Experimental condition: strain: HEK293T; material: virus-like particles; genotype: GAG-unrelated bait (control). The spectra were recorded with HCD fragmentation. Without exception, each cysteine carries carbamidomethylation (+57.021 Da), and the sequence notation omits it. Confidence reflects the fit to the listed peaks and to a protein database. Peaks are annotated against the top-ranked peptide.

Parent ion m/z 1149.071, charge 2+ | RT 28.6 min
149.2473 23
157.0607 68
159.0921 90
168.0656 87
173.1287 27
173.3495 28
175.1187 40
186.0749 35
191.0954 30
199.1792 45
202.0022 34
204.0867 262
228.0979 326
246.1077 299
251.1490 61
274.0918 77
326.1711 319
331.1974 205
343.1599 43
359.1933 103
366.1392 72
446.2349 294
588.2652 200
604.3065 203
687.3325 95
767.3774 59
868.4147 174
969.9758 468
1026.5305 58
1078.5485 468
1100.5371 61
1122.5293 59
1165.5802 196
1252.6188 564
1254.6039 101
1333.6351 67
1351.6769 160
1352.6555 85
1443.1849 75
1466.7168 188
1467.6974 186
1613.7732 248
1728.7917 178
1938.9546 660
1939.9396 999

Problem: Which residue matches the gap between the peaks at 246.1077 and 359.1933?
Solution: The spacing of 113.0856 matches leucine or isoleucine (L/I), whose residue mass is 113.0841.

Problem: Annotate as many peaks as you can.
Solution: b2-H2O = 157.0607, y1 = 175.1187, b3-H2O = 228.0979, b3 = 246.1077, int. PLD = 326.1711, a4 = 331.1974, int. GTPS = 343.1599, b4 = 359.1933, y4 = 446.2349, int. PLDFD = 588.2652, y6 = 604.3065, int. PLDFDV = 687.3325, y7 = 767.3774, y8 = 868.4147, y18++ = 969.9758, y19++ = 1026.5305, y10 = 1078.5485, y11 = 1165.5802, y12 = 1252.6188, y13 = 1351.6769, y14 = 1466.7168, y15 = 1613.7732, y16 = 1728.7917, y18 = 1938.9546

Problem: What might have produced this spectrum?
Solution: SSAIPLDFDVSSPLTYGTPSSR
Certainty: very high

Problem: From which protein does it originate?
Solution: DNA replication licensing factor MCM4 (MCM4, P33991), residues 77 to 98.

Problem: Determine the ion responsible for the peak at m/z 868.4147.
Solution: Ion y8 is the peak at m/z 868.4147: the last 8 residues (TYGTPSSR), charge 1+.

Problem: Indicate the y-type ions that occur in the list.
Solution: y1, y4, y6, y7, y8, y10, y11, y12, y13, y14, y15, y16, y18 and y19.